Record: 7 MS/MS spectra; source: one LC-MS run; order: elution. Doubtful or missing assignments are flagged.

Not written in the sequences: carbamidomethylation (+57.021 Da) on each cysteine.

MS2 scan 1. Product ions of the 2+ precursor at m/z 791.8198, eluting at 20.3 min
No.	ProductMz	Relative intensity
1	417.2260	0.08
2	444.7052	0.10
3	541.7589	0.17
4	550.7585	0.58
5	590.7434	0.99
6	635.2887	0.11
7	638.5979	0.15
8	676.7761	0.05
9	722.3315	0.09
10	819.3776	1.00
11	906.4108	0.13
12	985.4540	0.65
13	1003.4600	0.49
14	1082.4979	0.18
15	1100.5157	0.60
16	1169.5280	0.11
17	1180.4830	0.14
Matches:
- NSNS(+79.97)PPSPSSMNQR, probability 80%
- NSNSPPS(+79.97)PSSMNQR, probability 10%
- NS(+79.97)NSPPSPSSMNQR, probability 10%
Peak identities, assuming the first:
  417.2260 y3
  444.7052 y8-H2O 2+
  541.7589 y10-H2O 2+
  550.7585 y10 2+
  635.2887 y5
  722.3315 y6
  819.3776 y7
  906.4108 y8
  985.4540 y9-H2O
  1003.4600 y9
  1082.4979 y10-H2O
  1100.5157 y10
  1169.5280 y11-H3PO4

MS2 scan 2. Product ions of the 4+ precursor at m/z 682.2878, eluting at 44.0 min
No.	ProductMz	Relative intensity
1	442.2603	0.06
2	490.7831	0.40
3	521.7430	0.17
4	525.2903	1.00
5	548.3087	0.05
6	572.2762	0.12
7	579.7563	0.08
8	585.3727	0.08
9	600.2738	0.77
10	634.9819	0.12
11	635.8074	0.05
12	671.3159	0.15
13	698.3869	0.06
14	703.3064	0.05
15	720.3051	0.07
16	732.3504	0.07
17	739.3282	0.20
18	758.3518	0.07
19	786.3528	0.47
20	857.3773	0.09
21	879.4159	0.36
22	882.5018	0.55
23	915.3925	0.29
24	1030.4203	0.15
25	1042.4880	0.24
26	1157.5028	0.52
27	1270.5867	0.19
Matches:
- GRAEGEWEDQEALDYFS(+79.97)DKESGK, probability 70%
- GRAEGEWEDQEALDYFSDKES(+79.97)GK, probability 25%
Peak identities, assuming the first:
  521.7430 y9-H3PO4 2+
  548.3087 y5
  572.2762 a6
  600.2738 b6
  635.8074 y11-H3PO4 2+
  671.3159 y12-H3PO4 2+
  720.3051 y12 2+
  732.3504 y7-H3PO4
  758.3518 a7
  786.3528 b7
  857.3773 y15-H3PO4 2+
  879.4159 y8-H3PO4
  915.3925 b8
  1030.4203 b9
  1042.4880 y9-H3PO4
  1157.5028 y10-H3PO4
  1270.5867 y11-H3PO4

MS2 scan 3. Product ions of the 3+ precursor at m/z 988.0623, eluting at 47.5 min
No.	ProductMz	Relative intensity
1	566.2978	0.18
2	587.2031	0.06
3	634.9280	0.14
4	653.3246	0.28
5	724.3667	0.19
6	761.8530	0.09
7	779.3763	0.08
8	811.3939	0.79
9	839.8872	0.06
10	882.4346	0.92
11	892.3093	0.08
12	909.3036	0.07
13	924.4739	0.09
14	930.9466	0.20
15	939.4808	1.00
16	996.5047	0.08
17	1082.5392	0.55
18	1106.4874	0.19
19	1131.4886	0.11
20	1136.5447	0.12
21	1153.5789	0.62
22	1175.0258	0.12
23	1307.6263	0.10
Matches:
- DSQDAS(+79.97)AEQSDHDDEVASLASASGGFGTK, probability 35%
- DSQDASAEQS(+79.97)DHDDEVASLASASGGFGTK, probability 30%
- DS(+79.97)QDASAEQSDHDDEVASLASASGGFGTK, probability 25%
Peak identities, assuming the first:
  566.2978 y6
  653.3246 y7
  724.3667 y8
  811.3939 y9
  882.4346 y10
  1082.5392 y12
  1131.4886 y23-NH3 2+
  1136.5447 y13-NH3
  1153.5789 y13

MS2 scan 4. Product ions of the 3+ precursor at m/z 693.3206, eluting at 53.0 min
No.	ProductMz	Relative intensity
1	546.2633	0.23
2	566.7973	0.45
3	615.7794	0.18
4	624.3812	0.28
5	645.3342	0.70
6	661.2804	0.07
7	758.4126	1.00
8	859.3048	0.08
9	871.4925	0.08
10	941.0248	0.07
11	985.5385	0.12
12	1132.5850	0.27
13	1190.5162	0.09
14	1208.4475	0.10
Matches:
- KFS(+79.97)AACNFSNILVNQER, probability 60%
- KFSAACNFS(+79.97)NILVNQER, probability 30%
Peak identities, assuming the first:
  546.2633 y4
  645.3342 y5
  758.4126 y6
  859.3048 b7
  871.4925 y7
  985.5385 y8

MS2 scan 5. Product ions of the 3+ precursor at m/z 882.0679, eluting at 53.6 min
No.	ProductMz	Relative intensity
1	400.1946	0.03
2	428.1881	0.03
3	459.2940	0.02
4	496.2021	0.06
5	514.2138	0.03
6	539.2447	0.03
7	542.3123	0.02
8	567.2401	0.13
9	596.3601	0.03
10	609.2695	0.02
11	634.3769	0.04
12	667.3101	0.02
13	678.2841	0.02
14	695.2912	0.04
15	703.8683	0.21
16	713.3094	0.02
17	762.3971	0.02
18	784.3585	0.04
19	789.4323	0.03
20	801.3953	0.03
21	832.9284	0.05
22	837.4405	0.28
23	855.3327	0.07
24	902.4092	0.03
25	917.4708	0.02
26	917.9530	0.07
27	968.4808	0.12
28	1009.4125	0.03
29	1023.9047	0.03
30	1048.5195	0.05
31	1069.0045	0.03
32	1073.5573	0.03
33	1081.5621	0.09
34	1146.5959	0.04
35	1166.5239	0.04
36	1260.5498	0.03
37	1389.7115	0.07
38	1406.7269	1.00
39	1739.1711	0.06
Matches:
- SS(+79.97)IEDAQCPGLPDLIEENHVVNK, probability 45%
- S(+79.97)SIEDAQCPGLPDLIEENHVVNK, probability 45%
Peak identities, assuming the first:
  459.2940 y4
  514.2138 b5-H3PO4
  596.3601 y5
  703.8683 y12 2+
  713.3094 b7-H3PO4
  837.4405 y15 2+
  917.4708 y16 2+
  968.4808 y8
  1081.5621 y9
  1389.7115 y12-NH3
  1406.7269 y12

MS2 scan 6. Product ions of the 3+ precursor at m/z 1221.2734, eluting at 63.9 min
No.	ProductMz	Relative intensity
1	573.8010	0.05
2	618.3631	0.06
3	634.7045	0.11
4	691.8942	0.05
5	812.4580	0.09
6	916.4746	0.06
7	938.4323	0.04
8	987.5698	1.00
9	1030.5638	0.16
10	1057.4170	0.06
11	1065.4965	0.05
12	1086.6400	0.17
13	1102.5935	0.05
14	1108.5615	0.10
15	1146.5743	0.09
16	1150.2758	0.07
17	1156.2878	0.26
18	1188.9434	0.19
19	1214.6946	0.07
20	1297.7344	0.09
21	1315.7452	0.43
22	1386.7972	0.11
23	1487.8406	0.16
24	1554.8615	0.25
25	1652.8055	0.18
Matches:
- TAS(+79.97)PLPLRPDAPVEKS(+79.97)PEETATQVPSLESLTLK, probability 60%
- T(+79.97)ASPLPLRPDAPVEKS(+79.97)PEETATQVPSLESLTLK, probability 25%
Peak identities, assuming the first:
  916.4746 b8
  987.5698 y9
  1030.5638 b10-H3PO4
  1086.6400 y10
  1214.6946 y11
  1297.7344 b13-H3PO4
  1315.7452 y12
  1386.7972 y13
  1487.8406 y14
  1554.8615 b15-H3PO4
  1652.8055 b31-H3PO4 2+

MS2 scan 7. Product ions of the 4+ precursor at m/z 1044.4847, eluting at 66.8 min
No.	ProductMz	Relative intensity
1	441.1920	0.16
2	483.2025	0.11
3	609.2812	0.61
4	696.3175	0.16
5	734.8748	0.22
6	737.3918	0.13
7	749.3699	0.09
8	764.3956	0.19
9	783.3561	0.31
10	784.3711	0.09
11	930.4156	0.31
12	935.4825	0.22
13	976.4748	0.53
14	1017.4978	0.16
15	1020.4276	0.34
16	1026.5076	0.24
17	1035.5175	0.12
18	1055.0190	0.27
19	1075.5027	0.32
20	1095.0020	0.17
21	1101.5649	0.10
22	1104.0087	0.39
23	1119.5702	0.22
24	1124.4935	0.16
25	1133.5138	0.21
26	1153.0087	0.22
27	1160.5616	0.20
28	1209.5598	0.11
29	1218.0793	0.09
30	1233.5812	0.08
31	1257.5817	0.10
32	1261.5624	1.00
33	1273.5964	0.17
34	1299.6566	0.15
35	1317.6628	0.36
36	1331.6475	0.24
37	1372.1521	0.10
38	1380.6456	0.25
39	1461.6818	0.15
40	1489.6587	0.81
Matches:
- LAEAPSPAPTPSPTPVEDLGPQTSTS(+79.97)PGRLS(+79.97)PDFAEELR, probability 50%
- LAEAPSPAPTPSPTPVEDLGPQTS(+79.97)TSPGRLS(+79.97)PDFAEELR, probability 15%
- LAEAPSPAPTPSPTPVEDLGPQTST(+79.97)SPGRLS(+79.97)PDFAEELR, probability 10%
- LAEAPSPAPTPSPTPVEDLGPQT(+79.97)STSPGRLS(+79.97)PDFAEELR, probability 10%
Peak identities, assuming the first:
  734.8748 y13-H3PO4 2+
  737.3918 b8
  764.3956 y6
  935.4825 b10
  976.4748 y8
  1075.5027 y19-H3PO4 2+
  1101.5649 b12-H2O
  1104.0087 y20-H3PO4 2+
  1119.5702 b12
  1124.4935 y19 2+
  1153.0087 y20 2+
  1160.5616 y21-H3PO4 2+
  1209.5598 y21 2+
  1218.0793 y22-H3PO4 2+
  1299.6566 b14-H2O
  1317.6628 b14
  1380.6456 y25-H3PO4 2+

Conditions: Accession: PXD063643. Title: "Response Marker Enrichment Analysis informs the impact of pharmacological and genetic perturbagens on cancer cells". Organism(s): Homo sapiens. This study builds and validates an enrichment method, Response Marker Enrichment Analysis, for inferring the effects of drugs on cancer cells from proteomics data. In this phosphoproteomics set, three acute myeloid leukaemia cell lines (P31/FUJ, MV4-11, HL-60) were treated with cytarabine for 2, 6 or 24 hours or left as controls, in triplicate, to build compound activity marker signatures. Sample conditions: strain: MV4-11; material: acute myeloid leukaemia cell line cells; health: acute myeloid leukaemia; treatment: cytarabine; dose: 2 µM; time: 24 h; extract: phosphopeptide enrichment (TiO2). The protease here was trypsin. Instrument: Q Exactive.